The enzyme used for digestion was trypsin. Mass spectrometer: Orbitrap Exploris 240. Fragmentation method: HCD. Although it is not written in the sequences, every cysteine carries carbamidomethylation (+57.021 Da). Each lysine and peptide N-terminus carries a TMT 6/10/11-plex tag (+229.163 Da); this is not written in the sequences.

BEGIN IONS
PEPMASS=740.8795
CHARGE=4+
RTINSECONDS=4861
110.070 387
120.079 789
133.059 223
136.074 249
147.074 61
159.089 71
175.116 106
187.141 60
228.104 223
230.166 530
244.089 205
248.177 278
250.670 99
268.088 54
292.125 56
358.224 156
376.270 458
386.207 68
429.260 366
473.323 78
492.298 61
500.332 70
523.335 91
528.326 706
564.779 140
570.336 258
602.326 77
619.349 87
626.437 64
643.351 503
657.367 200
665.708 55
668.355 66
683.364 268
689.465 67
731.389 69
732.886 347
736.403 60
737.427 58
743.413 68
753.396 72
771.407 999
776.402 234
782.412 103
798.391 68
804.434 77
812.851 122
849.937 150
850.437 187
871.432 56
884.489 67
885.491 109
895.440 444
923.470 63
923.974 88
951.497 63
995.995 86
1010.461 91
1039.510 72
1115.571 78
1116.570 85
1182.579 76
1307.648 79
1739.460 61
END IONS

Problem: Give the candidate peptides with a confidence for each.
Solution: QAVDQISSGFFSPKDPDCFK (very high, 99%)

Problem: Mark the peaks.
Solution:
* 120.079 = immonium F
* 230.166 = cleaved tag
* 244.089 = internal DQ
* 292.125 = internal SGF
* 358.224 = b1
* 376.270 = y1
* 429.260 = b2
* 500.332 = a3
* 523.335 = y2
* 528.326 = b3
* 570.336 = internal PKD
* 643.351 = b4
* 657.367 = internal SPKD
* 683.364 = y3
* 732.886 = y8^2
* 743.413 = a5
* 753.396 = b5-H2O
* 771.407 = b5
* 776.402 = y9^2
* 782.412 = internal PKDPD
* 798.391 = y4
* 849.937 = y10^2
* 850.437 = y10^2 isotope
* 884.489 = b6
* 895.440 = y5
* 923.470 = y11^2
* 923.974 = y11^2 isotope
* 1010.461 = y6
* 1115.571 = b9
* 1116.570 = b9 isotope

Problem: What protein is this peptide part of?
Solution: Glycogen phosphorylase, brain form (Pygb, Q8CI94), residues 741 to 760.

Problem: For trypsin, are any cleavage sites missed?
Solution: 1 altogether: after K14.

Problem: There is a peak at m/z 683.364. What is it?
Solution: The peak at m/z 683.364 belongs to y3, i.e. the last 3 residues (CFK), charge 1+.

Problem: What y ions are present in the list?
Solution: y1, y2, y3, y4, y5, y6, y8, y9, y10 and y11.